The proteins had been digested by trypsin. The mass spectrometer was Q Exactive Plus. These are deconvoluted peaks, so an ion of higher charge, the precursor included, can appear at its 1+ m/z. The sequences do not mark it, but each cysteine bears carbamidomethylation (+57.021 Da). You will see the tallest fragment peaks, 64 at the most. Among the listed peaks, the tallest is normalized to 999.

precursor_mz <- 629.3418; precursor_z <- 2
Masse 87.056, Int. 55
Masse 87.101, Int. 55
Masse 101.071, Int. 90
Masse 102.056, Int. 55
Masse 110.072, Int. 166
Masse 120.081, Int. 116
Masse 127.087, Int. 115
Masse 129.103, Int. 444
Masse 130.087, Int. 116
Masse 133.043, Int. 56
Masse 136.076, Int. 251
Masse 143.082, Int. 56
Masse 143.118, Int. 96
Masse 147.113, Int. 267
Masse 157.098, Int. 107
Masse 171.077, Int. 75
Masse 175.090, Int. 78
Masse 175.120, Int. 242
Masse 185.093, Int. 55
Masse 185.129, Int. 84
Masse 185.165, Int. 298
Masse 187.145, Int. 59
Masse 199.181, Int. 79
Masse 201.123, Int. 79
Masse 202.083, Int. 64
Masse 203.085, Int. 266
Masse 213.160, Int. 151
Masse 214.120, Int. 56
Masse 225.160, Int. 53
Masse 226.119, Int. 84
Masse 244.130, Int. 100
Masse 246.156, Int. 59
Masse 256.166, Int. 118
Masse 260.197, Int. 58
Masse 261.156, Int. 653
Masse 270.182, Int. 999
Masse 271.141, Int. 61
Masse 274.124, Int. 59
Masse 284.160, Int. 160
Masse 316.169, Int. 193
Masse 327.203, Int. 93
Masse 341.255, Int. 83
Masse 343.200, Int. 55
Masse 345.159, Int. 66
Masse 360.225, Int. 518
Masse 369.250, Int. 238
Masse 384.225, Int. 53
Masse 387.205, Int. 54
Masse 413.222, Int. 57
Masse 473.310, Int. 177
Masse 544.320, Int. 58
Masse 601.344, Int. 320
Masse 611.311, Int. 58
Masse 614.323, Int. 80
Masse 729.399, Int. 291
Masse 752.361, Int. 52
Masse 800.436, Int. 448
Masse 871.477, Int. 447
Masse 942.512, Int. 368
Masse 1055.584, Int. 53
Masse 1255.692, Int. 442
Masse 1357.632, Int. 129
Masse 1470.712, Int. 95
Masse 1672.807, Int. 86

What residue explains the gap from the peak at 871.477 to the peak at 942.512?
Subtraction gives 71.035, which matches the residue mass of alanine (A) (71.037).

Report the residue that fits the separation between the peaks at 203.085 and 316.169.
The difference is 113.084, which corresponds to leucine or isoleucine (L/I), residue mass 113.084.

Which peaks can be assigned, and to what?
175.120 -> y1 +R | 544.320 -> y6 | 601.344 -> y7 +G | 729.399 -> y8 +Q | 800.436 -> y9 +A | 871.477 -> y10 +A | 942.512 -> y11 +A | 1055.584 -> y12 +L | 203.085 -> b2 +MA | 316.169 -> b3 +L | 387.205 -> b4 +A | 175.090 -> a2 | 214.120 -> int(AAA) | 256.166 -> int(ALA) | 271.141 -> int(AAQ) | 327.203 -> int(ALAA) | 101.071 -> imm. Q

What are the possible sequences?
MALAAAQGGAAGIR
Confidence: near certain, 99%

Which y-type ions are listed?
y1, y6, y7, y8, y9, y10, y11 and y12.

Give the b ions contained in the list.
b2, b3 and b4.

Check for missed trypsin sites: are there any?
Missed cleavages: none.

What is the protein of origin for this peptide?
Putative N-acetylmannosamine-6-phosphate 2-epimerase (nanE, A0A7H8UDG1), residues 33 to 46.